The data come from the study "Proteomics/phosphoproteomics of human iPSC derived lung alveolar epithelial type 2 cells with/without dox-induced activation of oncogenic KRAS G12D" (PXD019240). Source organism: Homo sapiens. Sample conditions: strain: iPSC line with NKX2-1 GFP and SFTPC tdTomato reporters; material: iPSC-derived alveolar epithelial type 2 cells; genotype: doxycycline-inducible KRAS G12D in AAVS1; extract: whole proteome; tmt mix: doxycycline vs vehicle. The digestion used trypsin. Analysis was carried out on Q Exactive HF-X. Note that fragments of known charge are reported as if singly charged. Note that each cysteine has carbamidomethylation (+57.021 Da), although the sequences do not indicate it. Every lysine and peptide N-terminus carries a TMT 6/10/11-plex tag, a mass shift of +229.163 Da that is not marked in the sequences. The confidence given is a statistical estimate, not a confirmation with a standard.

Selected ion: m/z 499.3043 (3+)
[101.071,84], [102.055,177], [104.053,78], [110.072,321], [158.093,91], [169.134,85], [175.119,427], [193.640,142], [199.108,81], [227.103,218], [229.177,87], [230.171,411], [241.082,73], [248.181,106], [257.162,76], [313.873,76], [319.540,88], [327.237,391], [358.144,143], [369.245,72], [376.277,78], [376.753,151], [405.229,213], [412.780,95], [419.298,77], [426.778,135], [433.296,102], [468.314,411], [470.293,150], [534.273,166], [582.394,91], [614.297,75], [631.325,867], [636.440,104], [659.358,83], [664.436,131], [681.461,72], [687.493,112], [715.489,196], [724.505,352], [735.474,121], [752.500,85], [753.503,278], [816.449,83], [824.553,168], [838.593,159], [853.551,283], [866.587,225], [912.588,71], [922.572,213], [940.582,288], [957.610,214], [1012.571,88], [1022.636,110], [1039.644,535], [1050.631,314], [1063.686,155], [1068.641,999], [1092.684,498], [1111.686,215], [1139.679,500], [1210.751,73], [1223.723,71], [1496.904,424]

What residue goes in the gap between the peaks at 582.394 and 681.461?
Delta = 99.067; match: valine (V) (residue mass 99.068).

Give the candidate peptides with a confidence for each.
RVPVALPEMVR [99%]

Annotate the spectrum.
175.119 y1 +R, 405.229 y3 +MV, 534.273 y4 +E, 631.325 y5 +P, 193.640 b1^2 +R, 582.394 b3 +VP, 681.461 b4 +V, 752.500 b5 +A, 376.753 b5^2, 433.296 b6^2 +L, 158.093 y1-NH3, 257.162 y2-NH3, 614.297 y5-NH3, 468.314 b2-NH3, 664.436 b4-NH3, 735.474 b5-NH3, 724.505 a5, 358.144 internal PEM, 102.055 imm(E), 104.053 imm(M), 230.171 cleaved tag

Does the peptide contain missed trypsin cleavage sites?
Cleavage did not occur after R1; the total is 1.